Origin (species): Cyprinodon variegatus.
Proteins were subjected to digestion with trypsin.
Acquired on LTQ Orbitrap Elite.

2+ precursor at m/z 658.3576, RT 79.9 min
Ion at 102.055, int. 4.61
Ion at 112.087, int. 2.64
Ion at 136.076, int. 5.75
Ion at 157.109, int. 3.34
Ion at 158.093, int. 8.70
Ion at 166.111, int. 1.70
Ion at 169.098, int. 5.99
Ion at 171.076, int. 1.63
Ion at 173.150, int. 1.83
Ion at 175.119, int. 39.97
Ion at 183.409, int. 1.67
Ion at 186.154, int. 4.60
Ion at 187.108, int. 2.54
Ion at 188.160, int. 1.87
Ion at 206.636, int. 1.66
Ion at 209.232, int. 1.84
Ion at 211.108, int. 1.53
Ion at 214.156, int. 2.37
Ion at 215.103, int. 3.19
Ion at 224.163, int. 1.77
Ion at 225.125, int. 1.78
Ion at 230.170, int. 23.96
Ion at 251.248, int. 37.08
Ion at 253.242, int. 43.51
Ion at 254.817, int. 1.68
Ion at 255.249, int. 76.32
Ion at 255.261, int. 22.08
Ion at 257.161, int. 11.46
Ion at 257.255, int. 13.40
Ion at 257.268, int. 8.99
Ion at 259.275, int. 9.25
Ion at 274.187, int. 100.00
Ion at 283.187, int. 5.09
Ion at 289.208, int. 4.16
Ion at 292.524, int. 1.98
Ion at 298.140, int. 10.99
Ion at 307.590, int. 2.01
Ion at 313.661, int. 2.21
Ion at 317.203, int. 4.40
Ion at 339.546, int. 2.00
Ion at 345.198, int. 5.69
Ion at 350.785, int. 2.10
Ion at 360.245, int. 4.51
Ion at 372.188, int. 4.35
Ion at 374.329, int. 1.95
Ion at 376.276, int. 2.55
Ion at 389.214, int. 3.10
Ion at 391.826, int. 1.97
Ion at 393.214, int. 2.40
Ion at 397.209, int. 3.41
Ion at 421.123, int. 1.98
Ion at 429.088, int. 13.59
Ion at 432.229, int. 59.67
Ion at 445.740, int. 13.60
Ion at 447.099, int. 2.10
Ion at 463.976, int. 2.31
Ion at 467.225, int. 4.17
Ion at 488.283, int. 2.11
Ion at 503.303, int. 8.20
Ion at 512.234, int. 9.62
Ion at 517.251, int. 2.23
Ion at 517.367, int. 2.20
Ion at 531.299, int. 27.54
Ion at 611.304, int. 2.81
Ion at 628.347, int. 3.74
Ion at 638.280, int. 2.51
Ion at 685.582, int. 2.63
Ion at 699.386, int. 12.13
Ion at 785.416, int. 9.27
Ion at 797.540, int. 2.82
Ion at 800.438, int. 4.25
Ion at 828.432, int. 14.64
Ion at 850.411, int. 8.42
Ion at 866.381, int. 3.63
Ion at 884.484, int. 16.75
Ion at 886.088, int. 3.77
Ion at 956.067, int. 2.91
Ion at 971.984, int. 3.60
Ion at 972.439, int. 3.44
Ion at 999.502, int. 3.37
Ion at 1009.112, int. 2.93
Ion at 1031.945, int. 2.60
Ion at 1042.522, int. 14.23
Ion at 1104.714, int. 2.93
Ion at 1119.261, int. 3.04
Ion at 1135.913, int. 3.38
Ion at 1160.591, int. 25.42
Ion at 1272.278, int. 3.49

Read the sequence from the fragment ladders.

Precursor m/z 658.3576 at 2+ works out to 1314.701 Da neutral mass.

y-ion series, C-terminus onward, starting at 19.018 (water plus a proton):
y1 175.119: +156.101 = R
y2 274.187: +99.068 = V
y3 389.214: +115.027 = D
y4 488.283: +99.069 = V
y ion 785.416: +297.133 = a gap that this step does not resolve
y ion 884.484: +99.068 = V
y ion 999.502: +115.018 = D
How far from the last y ion to MH+? 316.21 = S with the terminal +229.16

The b ions, taken from the N-terminus, build up from a proton (1.007):
b1 317.203: +316.196 = S with the terminal +229.16
b2 432.229: +115.026 = D
b3 531.299: +99.070 = V
b4 628.347: +97.048 = P
b5 699.386: +71.039 = A
b6 828.432: +129.046 = E
b8 1042.522: +214.090 = a gap, perhaps D + V
(MH+ - H2O) less the final b ion: 255.18 = a gap, perhaps R + V

For the matched peptide, [TMT6plex]-SDVPAEVDVR, the calculated mass is 1314.698 Da.

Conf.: near certain
Matched peaks:
* 175.119 = y1
* 274.187 = y2
* 389.214 = y3
* 488.283 = y4
* 785.416 = y7
* 393.214 = y7²⁺
* 884.484 = y8
* 999.502 = y9
* 317.203 = b1
* 432.229 = b2
* 531.299 = b3
* 628.347 = b4
* 699.386 = b5
* 828.432 = b6
* 1042.522 = b8
* 157.109 = y1-H2O
* 158.093 = y1-NH3
* 257.161 = y2-NH3
* 372.188 = y3-NH3
* 289.208 = a1
* 503.303 = a3
* 800.438 = a6
* 169.098 = internal PA
* 187.108 = internal DV-CO
* 215.103 = internal DV
* 298.140 = internal PAE
* 397.209 = internal VPAE
* 512.234 = internal PAEVD
* 611.304 = internal PAEVDV
* 102.055 = imm(E)
* 112.087 = imm(R-NH3)
* 230.170 = cleaved tag